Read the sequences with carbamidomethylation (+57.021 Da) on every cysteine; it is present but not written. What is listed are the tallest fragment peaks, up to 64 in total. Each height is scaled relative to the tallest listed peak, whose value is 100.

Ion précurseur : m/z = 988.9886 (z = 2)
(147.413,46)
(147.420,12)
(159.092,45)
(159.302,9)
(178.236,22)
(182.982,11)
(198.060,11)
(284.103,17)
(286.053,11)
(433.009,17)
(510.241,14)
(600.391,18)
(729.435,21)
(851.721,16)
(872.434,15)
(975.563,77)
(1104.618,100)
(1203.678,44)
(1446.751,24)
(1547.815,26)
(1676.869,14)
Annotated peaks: {"159.092": "imm(W)", "284.103": "b2-NH3+", "600.391": "y5+", "729.435": "y6+", "975.563": "y8+", "1104.618": "y9+", "1203.678": "y10+", "1446.751": "y12+", "1547.815": "y13+", "1676.869": "y14+"}
Likeliest peptide: WNETDQVEFVEQLLAR
Conf.: confident, 99%
Modified residues: none | Monoisotopic mass: 1975.9640 Da | Intensity explained: 68% | Bond coverage: 8 of 15

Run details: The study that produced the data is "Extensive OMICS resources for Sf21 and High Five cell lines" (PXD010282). Species in the dataset: Spodoptera frugiperda and Trichoplusia ni. Recorded for this sample: strain: High Five; material: cells; extract: tryptic peptides, high pH reversed-phase prefractionated; method: MaxQuant Andromeda peak list, HCD FTMS. Protease: trypsin. These are deconvoluted peaks, so an ion of higher charge, the precursor included, can appear at its 1+ m/z.